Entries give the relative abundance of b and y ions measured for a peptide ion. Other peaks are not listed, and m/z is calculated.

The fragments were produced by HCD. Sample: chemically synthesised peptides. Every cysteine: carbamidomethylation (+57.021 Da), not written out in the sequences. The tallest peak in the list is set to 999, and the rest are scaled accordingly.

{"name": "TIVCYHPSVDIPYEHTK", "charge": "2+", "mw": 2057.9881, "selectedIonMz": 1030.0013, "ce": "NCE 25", "mz": [385.2194, 637.3014, 774.3604, 774.3781, 873.4012, 887.4622, 906.4247, 922.9354, 956.9485, 1172.5405, 1285.6245, 1285.6423, 1422.7012, 1674.7832], "i": [95, 72, 500, 500, 158, 132, 127, 225, 282, 156, 999, 999, 142, 170], "label": ["y3", "b5", "b6", "y6", "y14(2+)", "y7", "b15(2+)", "y15(2+)", "b16(2+)", "b10", "b11", "y11", "y12", "b14"]}

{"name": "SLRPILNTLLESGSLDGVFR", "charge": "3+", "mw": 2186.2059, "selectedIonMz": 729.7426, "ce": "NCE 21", "mz": [175.1190, 201.1234, 322.1874, 421.2558, 448.2716, 469.2405, 478.2773, 504.8137, 533.7618, 561.3557, 590.3038, 593.3042, 625.8770, 646.8459, 669.3930, 706.3882, 741.4197, 793.4203, 850.4418, 855.4753, 895.5359, 933.5202, 937.4738, 1008.6201, 1066.5164, 1121.7041, 1179.6005, 1250.7467], "i": [84, 68, 247, 74, 454, 78, 325, 829, 129, 999, 381, 574, 833, 83, 613, 325, 196, 440, 980, 110, 366, 171, 952, 531, 819, 189, 407, 96], "label": ["y1", "b2", "y2", "y3", "b8(2+)", "y9(2+)", "y4", "b9(2+)", "y10(2+)", "b10(2+)", "y11(2+)", "y5", "b11(2+)", "y12(2+)", "b12(2+)", "y6", "b14(2+)", "y7", "y8", "b16(2+)", "b8", "b18(2+)", "y9", "b9", "y10", "b10", "y11", "b11"]}

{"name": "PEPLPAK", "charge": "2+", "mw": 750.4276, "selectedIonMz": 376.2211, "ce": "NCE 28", "mz": [147.1128, 227.1026, 315.2027, 428.2867, 437.2395, 525.3395, 654.3821], "i": [363, 591, 973, 93, 95, 999, 136], "label": ["y1", "b2", "y3", "y4", "b4", "y5", "y6"]}

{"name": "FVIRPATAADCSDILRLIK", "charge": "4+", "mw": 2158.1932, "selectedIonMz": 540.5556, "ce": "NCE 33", "mz": [147.1128, 247.1441, 260.1969, 378.2787, 559.3235, 600.6647, 616.8370, 638.3594, 642.4661, 652.3556, 671.3822, 671.7032, 684.4191, 687.8741, 755.5502, 785.4669, 822.4429, 856.5040, 870.5771, 950.5091, 957.6091], "i": [282, 134, 44, 46, 159, 74, 189, 999, 119, 189, 461, 335, 124, 101, 74, 72, 115, 65, 108, 49, 141], "label": ["y1", "b2", "y2", "y6(2+)", "y9(2+)", "y16(3+)", "y10(2+)", "y17(3+)", "y5", "y11(2+)", "y18(3+)", "b18(3+)", "b6", "y12(2+)", "y6", "b7", "y15(2+)", "b8", "y7", "b17(2+)", "y8"]}